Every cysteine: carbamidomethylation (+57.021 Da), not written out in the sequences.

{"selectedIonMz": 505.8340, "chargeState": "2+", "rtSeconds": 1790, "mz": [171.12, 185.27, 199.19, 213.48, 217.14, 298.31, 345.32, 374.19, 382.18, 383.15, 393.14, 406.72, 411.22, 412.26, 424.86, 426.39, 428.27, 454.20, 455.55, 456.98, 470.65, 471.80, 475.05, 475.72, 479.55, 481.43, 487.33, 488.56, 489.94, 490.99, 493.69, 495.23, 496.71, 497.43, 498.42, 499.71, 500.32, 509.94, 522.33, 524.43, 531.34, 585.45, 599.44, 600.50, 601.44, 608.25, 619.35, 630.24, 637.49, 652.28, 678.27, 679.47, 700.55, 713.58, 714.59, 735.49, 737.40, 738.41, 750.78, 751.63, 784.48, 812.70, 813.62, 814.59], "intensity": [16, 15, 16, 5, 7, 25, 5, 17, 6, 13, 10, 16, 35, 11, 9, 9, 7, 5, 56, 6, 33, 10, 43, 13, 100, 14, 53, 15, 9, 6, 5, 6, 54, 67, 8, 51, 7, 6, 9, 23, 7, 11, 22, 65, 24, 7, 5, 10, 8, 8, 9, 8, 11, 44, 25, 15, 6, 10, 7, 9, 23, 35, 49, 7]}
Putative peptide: TPVILIINK - 0.50 / TPVLLIINK - 0.50
The sequence fits with Ile and with Leu.
Observed mass: 1009.653 Da
Explained peaks (first sequence): [(171.12, "a(2)"), (199.19, "b(2)"), (298.31, "b(3)"), (374.19, "y(3)"), (411.22, "b(4)"), (412.26, "b(4) M+1"), (455.55, "y(8)^2"), (487.33, "y(4)"), (496.71, "precursor-18^2"), (524.43, "b(5)"), (600.50, "y(5)"), (601.44, "y(5) M+1"), (619.35, "b(6)-18"), (637.49, "b(6)"), (713.58, "y(6)"), (714.59, "y(6) M+1"), (750.78, "b(7)"), (812.70, "y(7)")]

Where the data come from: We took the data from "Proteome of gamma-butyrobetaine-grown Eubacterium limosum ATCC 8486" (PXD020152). Biological source: Eubacterium limosum. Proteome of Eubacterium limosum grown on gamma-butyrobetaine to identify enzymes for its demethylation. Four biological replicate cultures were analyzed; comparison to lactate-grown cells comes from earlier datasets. The sample: strain: ATCC 8486; genome: CP019962.1; material: cells; treatment: gamma-butyrobetaine as growth substrate; dose: 50 mM; medium: defined anaerobic low salt medium. The protease here was trypsin. Data acquired on Orbitrap Fusion. The fragment scans are low resolution (about ±0.5 m/z).